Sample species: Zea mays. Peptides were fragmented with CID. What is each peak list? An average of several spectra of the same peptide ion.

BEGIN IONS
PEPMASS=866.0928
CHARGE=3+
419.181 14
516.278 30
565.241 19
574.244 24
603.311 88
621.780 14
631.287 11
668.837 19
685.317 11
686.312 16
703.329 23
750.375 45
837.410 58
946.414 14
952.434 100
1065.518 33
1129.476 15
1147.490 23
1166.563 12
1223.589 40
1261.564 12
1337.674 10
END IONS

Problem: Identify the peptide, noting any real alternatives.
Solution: {"EAFAGNLDQNSLLGTLDSFSGGGIGR": 0.99}

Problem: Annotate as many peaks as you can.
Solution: 952.43 -> y10 | 603.31 -> y7 | 837.41 -> y9 | 750.38 -> y8 | 1223.59 -> y13 | 1065.52 -> y11 | 516.28 -> y6 | 703.33 -> b7 | 1147.49 -> b11 | 668.84 -> y14++ | 686.31 -> b7-NH3 | 1129.48 -> b11-H2O | 946.41 -> b9 | 419.18 -> b4 | 1166.56 -> y12 | 685.32 -> b7-H2O